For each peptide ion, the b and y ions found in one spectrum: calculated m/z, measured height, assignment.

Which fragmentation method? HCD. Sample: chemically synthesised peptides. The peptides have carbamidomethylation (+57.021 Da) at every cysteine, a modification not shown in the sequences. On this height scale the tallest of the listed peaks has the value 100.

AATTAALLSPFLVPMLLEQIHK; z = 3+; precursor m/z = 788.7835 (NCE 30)
143.081 3 b2
147.113 9 y1
244.129 8 b3
345.177 2 b4
416.214 7 b5
487.251 3 b6
525.314 3 y4
554.813 16 y9(2+)
600.335 7 b7
604.347 2 y10(2+)
654.357 3 y5
767.441 9 y6
782.950 10 y13(2+)
826.466 7 y14(2+)
880.525 8 y7
1011.566 6 y8
1108.618 100 y9
1109.619 45 b21(2+)
1207.687 14 y10
1320.771 3 y11
1564.892 6 y13

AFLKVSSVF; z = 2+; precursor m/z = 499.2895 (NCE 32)
166.086 100 y1
219.113 17 b2
265.155 5 y2
332.197 6 b3
460.292 4 b4
559.360 12 b5
646.392 6 b6
666.382 8 y6
733.424 20 b7
779.466 15 y7
832.493 10 b8

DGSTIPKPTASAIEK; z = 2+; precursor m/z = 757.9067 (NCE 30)
147.113 12 y1
173.056 3 b2
260.088 5 b3
276.155 14 y2
361.135 18 b4
389.239 5 y3
408.727 2 y8(2+)
460.277 3 y4
472.774 2 y9(2+)
474.219 7 b5
521.301 14 y10(2+)
528.272 1 b11(2+)
547.309 3 y5
563.791 1 b12(2+)
571.272 1 b6
577.843 6 y11(2+)
618.346 2 y6
628.366 2 y12(2+)
671.882 2 y13(2+)
700.393 13 y14(2+)
719.393 1 y7
816.446 42 y8
944.541 5 y9
1041.594 100 y10
1055.537 1 b11
1126.574 8 b12
1154.678 3 y11
1239.658 4 b13
1368.701 3 b14

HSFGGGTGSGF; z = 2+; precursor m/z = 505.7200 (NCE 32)
166.086 100 y1
223.108 57 y2
225.098 16 b2
272.119 2 b6(2+)
310.140 4 y3
322.643 3 b7(2+)
372.167 7 b3
429.188 4 b4
468.209 2 y5
486.210 9 b5
543.231 14 b6
639.273 3 y8
644.279 12 b7
701.300 17 b8
788.332 16 b9
845.354 17 b10

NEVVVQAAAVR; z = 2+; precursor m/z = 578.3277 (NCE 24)
175.119 14 y1
244.093 78 b2
343.161 91 b3
442.230 28 b4
487.299 18 y5
615.357 52 y6
714.426 76 y7
813.494 100 y8
912.562 50 y9

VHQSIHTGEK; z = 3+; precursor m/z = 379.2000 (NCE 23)
147.113 41 y1
237.135 81 b2
286.145 36 y5(2+)
333.177 9 y3
351.688 33 b6(2+)
365.193 9 b3
386.203 10 y7(2+)
402.212 7 b7(2+)
430.722 6 b8(2+)
434.225 63 y4
450.233 47 y8(2+)
495.244 73 b9(2+)
518.762 100 y9(2+)
571.283 22 y5
771.400 7 y7

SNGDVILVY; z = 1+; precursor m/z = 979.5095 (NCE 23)
182.081 1 y1
202.082 1 b2
281.150 3 y2
374.131 5 b4
394.234 1 y3
473.199 21 b5
507.318 8 y4
586.283 47 b6
606.386 1 y5
699.367 69 b7
778.435 1 y7
798.436 100 b8

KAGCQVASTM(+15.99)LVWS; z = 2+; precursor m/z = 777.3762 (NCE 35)
106.050 13 y1
200.139 23 b2
257.161 7 b3
292.129 100 y2
358.181 25 b7(2+)
391.198 12 y3
525.739 12 b10(2+)
545.250 20 b5
644.318 41 b6
715.356 47 b7
724.855 13 b13(2+)
802.388 15 b8
903.435 21 b9
1050.471 49 b10
1163.555 36 b11
1262.623 14 b12

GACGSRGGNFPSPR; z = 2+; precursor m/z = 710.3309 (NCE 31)
129.066 13 b2
175.119 69 y1
272.172 49 y2
289.096 36 b3
456.257 58 y4
566.286 24 y11(2+)
589.251 29 b6
603.325 36 y5
646.302 43 y12(2+)
681.820 17 y13(2+)
717.368 16 y6
774.389 60 y7
817.337 21 b9
831.411 100 y8
964.405 95 b10
1148.490 89 b12
1291.596 18 y12

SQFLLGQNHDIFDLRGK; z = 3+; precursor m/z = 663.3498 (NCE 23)
147.113 2 y1
216.098 53 b2
363.166 22 b3
424.753 2 y7(2+)
473.319 8 y4
476.250 11 b4
550.796 1 y9(2+)
588.346 2 y5
589.334 5 b5
607.817 4 y10(2+)
646.356 5 b6
671.847 3 y11(2+)
700.357 53 y12(2+)
700.852 41 b12(2+)
735.415 3 y6
756.900 49 y13(2+)
813.442 42 y14(2+)
848.499 3 y7
886.976 100 y15(2+)
888.457 1 b8

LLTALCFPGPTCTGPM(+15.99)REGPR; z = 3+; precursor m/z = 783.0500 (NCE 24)
175.119 1 y1
227.175 16 b2
328.223 9 b3
329.193 1 y3
399.260 14 b4
512.344 7 b5
672.375 4 b6
687.816 2 y12(2+)
716.327 5 y13(2+)
761.372 2 y6
764.853 100 y14(2+)
819.443 4 b7
838.388 40 y15(2+)
918.403 75 y16(2+)
974.945 36 y17(2+)
1010.464 23 y18(2+)
1060.987 41 y19(2+)
1117.529 1 y20(2+)

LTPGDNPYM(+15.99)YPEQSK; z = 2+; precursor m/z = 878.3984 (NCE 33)
147.113 11 y1
215.139 10 b2
234.145 22 y2
362.203 13 y3
491.246 6 y4
579.760 10 y9(2+)
588.299 100 y5
751.362 45 y6
771.332 44 y13(2+)
821.856 3 y14(2+)
898.398 17 y7
1061.461 8 y8
1158.514 39 y9
1272.557 7 y10
1444.605 6 y12
1541.658 6 y13

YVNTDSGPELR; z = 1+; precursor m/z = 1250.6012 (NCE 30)
175.119 19 y1
288.203 34 y2
514.298 5 y4
571.320 8 y5
658.352 100 y6
773.379 3 y7
874.427 3 y8

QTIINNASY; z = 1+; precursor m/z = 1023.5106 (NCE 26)
230.114 51 b2
269.113 9 y2
340.150 4 y3
343.198 100 b3
454.193 13 y4
456.282 62 b4
568.236 54 y5
570.325 44 b5
681.320 58 y6
684.367 36 b6
755.405 56 b7
794.404 20 y7
842.437 31 b8
895.452 3 y8